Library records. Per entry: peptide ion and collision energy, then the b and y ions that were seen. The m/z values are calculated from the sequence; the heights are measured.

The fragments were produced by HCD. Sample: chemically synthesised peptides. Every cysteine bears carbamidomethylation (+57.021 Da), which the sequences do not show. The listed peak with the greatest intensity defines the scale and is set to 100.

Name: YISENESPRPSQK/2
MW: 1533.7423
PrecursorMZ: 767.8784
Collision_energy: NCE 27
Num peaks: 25
147.113 5 y1
275.171 3 y2
277.155 27 b2
364.187 7 b3
459.256 12 y4
493.229 4 b4
521.767 7 y9²⁺
586.289 8 y10²⁺
607.272 3 b5
615.357 3 y5
629.805 100 y11²⁺
686.347 15 y12²⁺
694.826 2 b12²⁺
712.410 26 y6
736.315 7 b6
799.442 31 y7
823.347 4 b7
928.485 11 y8
1042.528 21 y9
1076.501 10 b9
1171.570 10 y10
1258.602 69 y11
1260.585 2 b11
1371.686 2 y12
1388.644 4 b12

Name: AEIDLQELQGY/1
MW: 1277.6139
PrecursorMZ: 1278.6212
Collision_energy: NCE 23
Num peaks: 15
314.171 2 b3
367.161 4 y3
429.198 7 b4
480.245 3 y4
542.282 15 b5
609.288 10 y5
670.341 40 b6
737.346 21 y6
799.383 100 b7
850.430 8 y7
912.467 98 b8
965.457 4 y8
1040.526 89 b9
1078.542 4 y9
1097.547 37 b10

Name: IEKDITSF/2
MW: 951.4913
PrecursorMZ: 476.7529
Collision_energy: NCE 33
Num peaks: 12
166.086 100 y1
243.134 14 b2
253.118 48 y2
350.697 1 b6²⁺
354.166 3 y3
371.229 3 b3
486.256 26 b4
599.340 7 b5
700.388 6 b6
710.372 22 y6
787.420 6 b7
839.415 18 y7

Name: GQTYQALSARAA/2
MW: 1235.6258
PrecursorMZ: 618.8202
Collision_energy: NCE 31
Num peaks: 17
161.092 2 y2
186.087 56 b2
287.135 37 b3
317.193 12 y3
388.230 21 y4
394.225 2 y8²⁺
450.198 4 b4
475.262 70 y5
475.756 4 y9²⁺
578.257 3 b5
588.346 55 y6
649.294 4 b6
659.383 100 y7
787.442 95 y8
849.410 3 b8
950.505 54 y9
1051.553 57 y10

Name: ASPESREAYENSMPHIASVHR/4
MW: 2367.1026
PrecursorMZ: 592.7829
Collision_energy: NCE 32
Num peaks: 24
159.076 28 b2
175.119 24 y1
312.178 4 y2
410.233 15 y7²⁺
411.246 3 y3
458.759 55 y8²⁺
498.278 16 y4
524.279 4 y9²⁺
567.795 5 y10²⁺
569.315 60 y5
624.817 13 y11²⁺
661.987 35 y17³⁺
682.399 35 y6
689.338 10 y12²⁺
705.001 35 y18³⁺
732.004 9 b20³⁺
737.352 100 y19³⁺
766.362 7 y20³⁺
770.870 4 y13²⁺
806.388 2 y14²⁺
819.458 12 y7
828.385 7 b8
900.404 3 b16²⁺
916.511 32 y8

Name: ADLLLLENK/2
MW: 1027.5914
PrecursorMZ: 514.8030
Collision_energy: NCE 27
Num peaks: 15
147.113 3 y1
187.071 15 b2
261.156 18 y2
300.155 62 b3
365.229 1 y6²⁺
390.198 15 y3
413.239 21 b4
421.771 6 y7²⁺
503.282 47 y4
526.324 9 b5
616.366 100 y5
639.408 2 b6
729.451 53 y6
842.535 20 y7
957.562 6 y8

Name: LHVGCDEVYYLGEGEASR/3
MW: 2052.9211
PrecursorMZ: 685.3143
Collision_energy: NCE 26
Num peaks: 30
175.119 2 y1
251.150 2 b2
262.151 2 y2
333.188 5 y3
350.219 1 b3
406.174 2 b7²⁺
409.704 5 y8²⁺
455.708 5 b8²⁺
462.231 4 y4
491.235 3 y9²⁺
519.252 24 y5
537.240 10 b9²⁺
567.271 1 b5
572.767 3 y10²⁺
618.771 11 b10²⁺
622.301 1 y11²⁺
648.295 14 y6
675.313 3 b11²⁺
682.298 2 b6
703.824 1 b12²⁺
705.316 100 y7
811.340 11 b7
818.400 28 y8
910.409 23 b8
981.464 17 y9
1073.472 28 b9
1144.527 7 y10
1236.535 20 b10
1243.595 1 y11
1349.620 2 b11

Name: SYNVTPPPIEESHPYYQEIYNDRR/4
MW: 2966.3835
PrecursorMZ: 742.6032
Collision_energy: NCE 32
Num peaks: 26
166.114 6 y2²⁺
175.119 8 y1
251.103 20 b2
331.220 14 y2
365.146 28 b3
418.722 3 y6²⁺
464.214 8 b4
506.244 1 y11³⁺
565.262 7 b5
704.664 1 y16³⁺
710.336 1 y10²⁺
737.015 25 y17³⁺
758.863 16 y11²⁺
759.367 12 b7
769.366 100 y18³⁺
801.717 49 y19³⁺
827.392 3 y12²⁺
835.400 3 y20³⁺
870.908 6 y13²⁺
935.429 5 y14²⁺
999.951 9 y15²⁺
1056.493 5 y16²⁺
1105.019 33 y17²⁺
1153.545 28 y18²⁺
1202.072 6 y19²⁺
1252.596 2 y20²⁺

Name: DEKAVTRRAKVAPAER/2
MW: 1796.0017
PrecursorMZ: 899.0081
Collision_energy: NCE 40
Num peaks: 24
175.119 100 y1
245.077 2 b2
304.162 7 y2
373.172 4 b3
444.209 20 b4
472.251 22 y4
499.299 4 y9²⁺
543.289 18 y5
577.349 7 y10²⁺
578.333 3 b10²⁺
627.867 3 b11²⁺
642.357 6 y6
663.386 6 b12²⁺
711.912 3 b13²⁺
712.926 4 y13²⁺
747.431 11 b14²⁺
770.452 10 y7
776.973 20 y14²⁺
800.426 8 b7
811.952 61 b15²⁺
841.489 82 y8
997.590 10 y9
1027.564 3 b9
1622.897 8 b15

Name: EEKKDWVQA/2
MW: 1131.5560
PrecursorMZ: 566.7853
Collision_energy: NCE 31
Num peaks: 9
159.095 64 imm. W
218.114 100 y2
458.232 11 b7²⁺
522.261 28 b8²⁺
630.309 34 b5
746.383 19 y6
816.389 34 b6
874.478 34 y7
915.457 45 b7

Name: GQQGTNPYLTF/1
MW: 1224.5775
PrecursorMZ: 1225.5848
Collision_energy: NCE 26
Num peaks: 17
186.087 2 b2
267.134 1 y2
314.146 4 b3
371.167 2 b4
380.218 3 y3
472.215 3 b5
543.281 1 y4
586.258 23 b6
640.334 100 y5
683.311 7 b7
754.377 16 y6
846.374 25 b8
855.425 2 y7
912.446 4 y8
959.458 63 b9
1040.505 13 y9
1060.506 33 b10

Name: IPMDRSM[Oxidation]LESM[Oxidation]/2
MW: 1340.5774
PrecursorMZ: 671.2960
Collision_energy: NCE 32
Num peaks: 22
166.053 71 y1
211.144 14 b2
253.085 100 y2
342.185 1 b3
382.128 5 y3
424.194 14 b7²⁺
457.212 4 b4
480.736 3 b8²⁺
495.212 5 y4
545.257 5 b9²⁺
588.773 2 b10²⁺
613.313 5 b5
614.754 67 y10²⁺
700.345 2 b6
847.380 28 b7
885.380 5 y7
960.464 11 b8
1000.407 12 y8
1089.507 37 b9
1131.448 28 y9
1176.539 11 b10
1228.501 27 y10